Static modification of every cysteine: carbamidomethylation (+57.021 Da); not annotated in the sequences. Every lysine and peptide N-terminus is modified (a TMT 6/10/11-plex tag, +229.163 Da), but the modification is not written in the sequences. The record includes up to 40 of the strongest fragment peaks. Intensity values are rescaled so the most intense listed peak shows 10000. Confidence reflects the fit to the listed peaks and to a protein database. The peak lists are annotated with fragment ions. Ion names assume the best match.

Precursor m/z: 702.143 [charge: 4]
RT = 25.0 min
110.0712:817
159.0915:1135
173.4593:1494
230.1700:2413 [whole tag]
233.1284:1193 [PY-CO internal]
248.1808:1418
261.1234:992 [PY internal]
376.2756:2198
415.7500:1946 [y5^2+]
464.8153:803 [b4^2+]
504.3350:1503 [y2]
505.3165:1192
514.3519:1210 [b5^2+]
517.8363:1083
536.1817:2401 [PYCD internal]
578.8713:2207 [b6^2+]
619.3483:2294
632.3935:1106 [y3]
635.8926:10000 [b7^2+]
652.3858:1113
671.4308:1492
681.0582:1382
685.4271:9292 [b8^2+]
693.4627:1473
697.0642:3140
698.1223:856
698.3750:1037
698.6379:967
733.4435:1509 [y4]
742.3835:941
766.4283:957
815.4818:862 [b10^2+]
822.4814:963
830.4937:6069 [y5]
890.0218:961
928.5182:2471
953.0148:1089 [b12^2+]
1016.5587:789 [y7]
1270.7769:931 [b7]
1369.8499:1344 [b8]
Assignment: KDLLVENVPYCDAPTQKQ
Confidence: 0.99
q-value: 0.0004
Neutral mass: 2804.543 Da
Stretches of unproven order: K1-L4, P9-Y10, K17-Q18

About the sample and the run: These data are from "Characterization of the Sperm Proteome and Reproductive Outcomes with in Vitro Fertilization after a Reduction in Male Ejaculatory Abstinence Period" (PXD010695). Organism of origin: Homo sapiens. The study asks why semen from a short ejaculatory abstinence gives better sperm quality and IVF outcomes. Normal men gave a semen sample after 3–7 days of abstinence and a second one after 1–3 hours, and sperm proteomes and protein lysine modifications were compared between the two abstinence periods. Sample conditions: material: sperm from semen; clinical group: normal. Enzymatic digestion was performed using trypsin. The instrument in this experiment was Orbitrap Fusion; ions were fragmented by HCD.